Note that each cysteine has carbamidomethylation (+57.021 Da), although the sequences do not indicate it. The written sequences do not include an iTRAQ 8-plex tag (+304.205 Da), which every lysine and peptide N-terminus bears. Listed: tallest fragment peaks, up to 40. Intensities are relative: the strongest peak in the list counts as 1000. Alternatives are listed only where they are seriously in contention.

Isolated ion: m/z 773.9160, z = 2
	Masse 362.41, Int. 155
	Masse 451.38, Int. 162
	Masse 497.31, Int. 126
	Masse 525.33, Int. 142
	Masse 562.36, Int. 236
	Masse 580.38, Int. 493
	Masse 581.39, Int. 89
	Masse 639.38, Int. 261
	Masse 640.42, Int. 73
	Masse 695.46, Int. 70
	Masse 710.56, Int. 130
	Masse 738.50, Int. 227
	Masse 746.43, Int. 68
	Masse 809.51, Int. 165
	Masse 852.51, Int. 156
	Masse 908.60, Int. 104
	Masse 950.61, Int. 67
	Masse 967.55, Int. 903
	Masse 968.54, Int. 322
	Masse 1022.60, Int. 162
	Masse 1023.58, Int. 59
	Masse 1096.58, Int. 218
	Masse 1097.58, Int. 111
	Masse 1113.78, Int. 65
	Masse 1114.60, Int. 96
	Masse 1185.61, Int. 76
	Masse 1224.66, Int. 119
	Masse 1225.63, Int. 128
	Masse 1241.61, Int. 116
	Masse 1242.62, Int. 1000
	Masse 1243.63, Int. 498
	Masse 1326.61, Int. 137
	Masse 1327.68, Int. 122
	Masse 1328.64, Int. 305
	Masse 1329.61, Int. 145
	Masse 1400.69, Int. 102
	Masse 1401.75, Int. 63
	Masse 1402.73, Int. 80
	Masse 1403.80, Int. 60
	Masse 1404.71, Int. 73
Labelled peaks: 451.38 y1 | 580.38 y2 | 695.46 y3 | 809.51 y4 | 908.60 y5 | 1022.60 y6 | 1185.61 y7 | 362.41 b1 | 525.33 b2 | 639.38 b3 | 738.50 b4 | 852.51 b5 | 967.55 b6 | 1096.58 b7 | 562.36 y2-H2O | 950.61 b6-NH3 | 497.31 a2 | 581.39 y2+i | 640.42 b3+i | 968.54 b6+i | 1023.58 y6+i | 1097.58 b7+i
Rank 1: GYNVNDEK, probability 0.99
Elemental formula: C53[13C]14H107N17[15N]2O22
Calculated monoisotopic mass: 1545.8248 Da
Share of listed intensity explained: 57%
Protein match: Brain acid soluble protein 1 (Basp1, Q05175)
Position in protein: 11-18
Order not shown by the fragments: none

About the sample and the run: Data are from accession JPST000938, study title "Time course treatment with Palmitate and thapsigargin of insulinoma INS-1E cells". The analysed material came from Rattus rattus. The sample: material: INS-1E insulinoma cells; strain: INS-1E. Cleavage enzyme: trypsin. Tandem mass spectra were obtained on LTQ Orbitrap Velos by means of CID fragmentation. Expect fragment mass errors of up to 0.5 m/z.